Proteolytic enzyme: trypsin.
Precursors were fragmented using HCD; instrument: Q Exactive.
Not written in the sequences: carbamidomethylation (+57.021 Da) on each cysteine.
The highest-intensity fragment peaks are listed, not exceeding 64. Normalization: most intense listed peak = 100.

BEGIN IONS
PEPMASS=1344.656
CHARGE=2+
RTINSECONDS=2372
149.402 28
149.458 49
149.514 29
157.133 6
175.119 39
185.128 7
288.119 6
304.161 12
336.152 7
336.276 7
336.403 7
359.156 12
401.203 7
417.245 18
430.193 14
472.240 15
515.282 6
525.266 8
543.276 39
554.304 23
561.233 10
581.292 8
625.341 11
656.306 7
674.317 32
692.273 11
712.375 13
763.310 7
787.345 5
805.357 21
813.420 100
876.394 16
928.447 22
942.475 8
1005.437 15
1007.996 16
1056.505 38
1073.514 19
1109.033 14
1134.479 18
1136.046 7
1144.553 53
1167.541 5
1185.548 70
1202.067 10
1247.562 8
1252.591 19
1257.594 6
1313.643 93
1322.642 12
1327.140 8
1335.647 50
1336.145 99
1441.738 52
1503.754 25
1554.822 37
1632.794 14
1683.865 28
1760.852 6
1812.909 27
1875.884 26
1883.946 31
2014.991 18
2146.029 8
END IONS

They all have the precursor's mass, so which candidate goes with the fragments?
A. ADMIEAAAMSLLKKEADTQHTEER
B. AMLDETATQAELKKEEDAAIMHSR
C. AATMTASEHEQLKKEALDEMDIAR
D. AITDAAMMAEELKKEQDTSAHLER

It is D, AITDAAMMAEELKKEQDTSAHLER.

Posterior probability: 99%
Peak labels: 175.119 -> y1, 304.161 -> y2, 417.245 -> y3, 554.304 -> y4, 625.341 -> y5, 712.375 -> y6, 813.420 -> y7, 928.447 -> y8, 1056.505 -> y9, 1185.548 -> y10, 1313.643 -> y11, 1441.738 -> y12, 1554.822 -> y13, 1683.865 -> y14, 1812.909 -> y15, 1883.946 -> y16, 942.475 -> y16^2+, 2014.991 -> y17, 1007.996 -> y17^2+, 2146.029 -> y18, 1073.514 -> y18^2+, 1109.033 -> y19^2+, 1144.553 -> y20^2+, 1202.067 -> y21^2+, 1252.591 -> y22^2+, 185.128 -> b2, 401.203 -> b4, 472.240 -> b5, 543.276 -> b6, 674.317 -> b7, 805.357 -> b8, 876.394 -> b9, 1005.437 -> b10, 1134.479 -> b11, 1247.562 -> b12, 1503.754 -> b14, 1632.794 -> b15, 1760.852 -> b16, 1875.884 -> b17, 1257.594 -> b23^2+, 1167.541 -> y10-18, 1136.046 -> y20-17^2+, 525.266 -> b6-18, 656.306 -> b7-18, 787.345 -> b8-18, 157.133 -> a2, 515.282 -> a6, 1335.647 -> precursor-18^2+, 1336.145 -> precursor-17^2+, 288.119 -> int TDA, 359.156 -> int TDAA